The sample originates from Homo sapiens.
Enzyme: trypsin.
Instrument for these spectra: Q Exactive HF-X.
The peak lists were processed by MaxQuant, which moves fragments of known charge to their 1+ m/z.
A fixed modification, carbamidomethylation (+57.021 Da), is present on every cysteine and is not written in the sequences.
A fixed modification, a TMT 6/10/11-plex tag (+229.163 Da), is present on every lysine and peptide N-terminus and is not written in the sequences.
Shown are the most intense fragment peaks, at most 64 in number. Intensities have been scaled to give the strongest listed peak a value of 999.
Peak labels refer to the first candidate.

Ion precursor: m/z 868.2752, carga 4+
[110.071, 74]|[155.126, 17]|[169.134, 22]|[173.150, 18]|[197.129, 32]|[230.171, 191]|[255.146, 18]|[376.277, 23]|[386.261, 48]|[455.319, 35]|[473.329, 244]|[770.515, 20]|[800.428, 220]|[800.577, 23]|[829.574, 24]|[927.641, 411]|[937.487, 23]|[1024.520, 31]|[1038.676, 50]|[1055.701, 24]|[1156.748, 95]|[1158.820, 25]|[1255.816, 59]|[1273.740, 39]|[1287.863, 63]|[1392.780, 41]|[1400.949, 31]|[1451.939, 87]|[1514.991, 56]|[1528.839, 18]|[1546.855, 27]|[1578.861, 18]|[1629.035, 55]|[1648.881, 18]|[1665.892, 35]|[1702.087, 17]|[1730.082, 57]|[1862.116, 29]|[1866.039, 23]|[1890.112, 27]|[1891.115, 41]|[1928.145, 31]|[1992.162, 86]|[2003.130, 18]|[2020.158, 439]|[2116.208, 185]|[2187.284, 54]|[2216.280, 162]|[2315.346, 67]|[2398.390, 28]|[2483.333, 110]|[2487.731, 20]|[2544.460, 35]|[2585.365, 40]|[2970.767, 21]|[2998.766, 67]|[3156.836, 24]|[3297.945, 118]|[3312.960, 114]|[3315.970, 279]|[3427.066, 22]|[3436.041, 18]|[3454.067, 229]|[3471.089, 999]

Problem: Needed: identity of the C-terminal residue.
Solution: Residue: lysine (K).

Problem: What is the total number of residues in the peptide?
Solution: It contains 20 residues.

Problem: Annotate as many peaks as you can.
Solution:
- 376.277: y1 +K
- 473.329: y2 +P
- 927.641: y4 +PK
- 1055.701: y5 +Q
- 1156.748: y6 +T
- 1255.816: y7 +V
- 1451.939: y9 +PV
- 1158.820: b4
- 1287.863: b5 +E
- 1400.949: b6 +L
- 1514.991: b7 +N
- 1629.035: b8 +N
- 1730.082: b9 +T
- 1890.112: b10 +C
- 2116.208: b12 +EP
- 455.319: y2-18
- 1038.676: y5-17
- 1702.087: a9
- 1862.116: a10
- 230.171: whole tag
- 1891.115: b10 M+1

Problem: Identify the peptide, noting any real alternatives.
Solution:
1) TKIKELNNTCEPVVTQPKPK | confident

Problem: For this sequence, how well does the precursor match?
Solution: The expected m/z is 868.2752, making the error 0.0 ppm.

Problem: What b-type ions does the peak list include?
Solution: b4, b5, b6, b7, b8, b9, b10 and b12.

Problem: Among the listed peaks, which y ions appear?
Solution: y1, y2, y4, y5, y6, y7 and y9.

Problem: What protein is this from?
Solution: Heat shock protein 105 kDa (HSPH1, Q92598), residues 787 to 806.